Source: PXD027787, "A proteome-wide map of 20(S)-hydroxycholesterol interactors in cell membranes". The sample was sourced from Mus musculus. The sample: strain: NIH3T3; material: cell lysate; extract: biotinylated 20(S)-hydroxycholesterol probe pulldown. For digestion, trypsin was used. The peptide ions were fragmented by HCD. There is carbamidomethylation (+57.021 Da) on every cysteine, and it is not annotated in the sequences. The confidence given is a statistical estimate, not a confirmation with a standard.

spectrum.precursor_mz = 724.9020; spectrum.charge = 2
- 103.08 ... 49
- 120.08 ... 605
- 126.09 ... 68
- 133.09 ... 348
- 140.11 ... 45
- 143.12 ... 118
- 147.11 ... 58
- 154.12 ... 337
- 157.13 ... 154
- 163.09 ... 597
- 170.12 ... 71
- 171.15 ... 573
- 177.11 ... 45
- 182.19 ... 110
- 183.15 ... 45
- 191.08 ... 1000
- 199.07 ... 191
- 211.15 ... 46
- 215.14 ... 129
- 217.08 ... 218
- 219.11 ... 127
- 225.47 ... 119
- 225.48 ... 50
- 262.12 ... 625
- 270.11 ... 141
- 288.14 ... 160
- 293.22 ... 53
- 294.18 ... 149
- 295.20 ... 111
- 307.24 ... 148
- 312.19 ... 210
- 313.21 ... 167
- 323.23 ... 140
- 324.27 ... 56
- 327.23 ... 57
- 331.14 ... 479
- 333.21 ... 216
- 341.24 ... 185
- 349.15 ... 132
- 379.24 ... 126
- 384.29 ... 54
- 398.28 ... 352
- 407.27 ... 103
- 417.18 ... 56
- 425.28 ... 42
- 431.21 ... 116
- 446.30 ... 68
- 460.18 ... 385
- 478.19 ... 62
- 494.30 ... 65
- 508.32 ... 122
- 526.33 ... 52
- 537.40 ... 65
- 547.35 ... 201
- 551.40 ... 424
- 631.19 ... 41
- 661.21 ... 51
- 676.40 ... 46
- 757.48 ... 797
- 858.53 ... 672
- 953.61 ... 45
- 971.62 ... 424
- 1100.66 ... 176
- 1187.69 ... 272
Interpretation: [Carbamyl]-FASEITPITISVK
Reliability: 90%
Molecular formula: C66H109N15O21 | Theoretical neutral mass: 1447.7922 Da | Error: -1.9 ppm | Cleavages seen: 10 of 12 | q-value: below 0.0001 | Protein: Acetyl-CoA acetyltransferase, mitochondrial (Acat1, Q8QZT1) | Stretches of unproven order: P7-I8, S11-V12
Ion assignments:
m/z 147.11: y1
m/z 333.21: y3
m/z 446.30: y4
m/z 547.35: y5
m/z 757.48: y7
m/z 858.53: y8
m/z 971.62: y9
m/z 1100.66: y10
m/z 1187.69: y11
m/z 191.08: b1
m/z 262.12: b2
m/z 349.15: b3
m/z 478.19: b4
m/z 953.61: y9-H2O
m/z 331.14: b3-H2O
m/z 460.18: b4-H2O
m/z 163.09: a1
m/z 183.15: int. PI-CO
m/z 199.07: int. SE-H2O
m/z 211.15: int. PI
m/z 215.14: int. IT
m/z 217.08: int. SE
m/z 294.18: int. ITP-H2O
m/z 312.19: int. ITP
m/z 425.28: int. ITPI
m/z 431.21: int. SEIT
m/z 120.08: F immonium